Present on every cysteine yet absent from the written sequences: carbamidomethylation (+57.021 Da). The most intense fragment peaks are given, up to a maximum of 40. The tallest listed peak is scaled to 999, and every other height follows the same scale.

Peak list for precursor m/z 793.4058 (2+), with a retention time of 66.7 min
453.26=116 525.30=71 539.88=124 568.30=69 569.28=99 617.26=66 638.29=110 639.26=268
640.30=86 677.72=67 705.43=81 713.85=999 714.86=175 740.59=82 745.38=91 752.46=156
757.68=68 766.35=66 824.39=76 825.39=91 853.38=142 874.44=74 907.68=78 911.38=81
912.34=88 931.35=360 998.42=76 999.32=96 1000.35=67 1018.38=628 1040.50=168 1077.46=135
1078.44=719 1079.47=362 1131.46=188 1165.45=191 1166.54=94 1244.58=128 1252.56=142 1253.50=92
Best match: IGYSSPQTLADQSSK(+4)
Probability correct: 0.99
Other candidates: -
Modifications: a SILAC label on K15
Monoisotopic mass: 1584.7933 Da
Precursor mass error: +2.3 ppm
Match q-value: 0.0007
Protein match: Fatty acid CoA ligase Acsl3 (ACSL3, O95573)
Residues: 349-363
Taxon: Homo sapiens
Order not fixed by the main ion series: I1-Y3, P6-Q7, Q12-K15
Fragment assignments: {"y4": 453.26, "y5": 568.30, "y6": 639.26, "y7": 752.46, "y8": 853.38, "y10": 1078.44, "y10++": 539.88, "y11": 1165.45, "y12": 1252.56, "b10": 1018.38, "b12-NH3": 1244.58, "y6 isotope": 640.30, "y10 isotope": 1079.47, "y11 isotope": 1166.54, "y12 isotope": 1253.50}

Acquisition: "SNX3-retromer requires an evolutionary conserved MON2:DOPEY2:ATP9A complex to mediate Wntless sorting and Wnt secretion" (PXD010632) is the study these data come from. The specimen is from Homo sapiens. Proteolysis was carried out with trypsin. MS2 spectra: CID, acquired on LTQ Orbitrap Velos. Expect fragment mass errors of up to 0.5 m/z.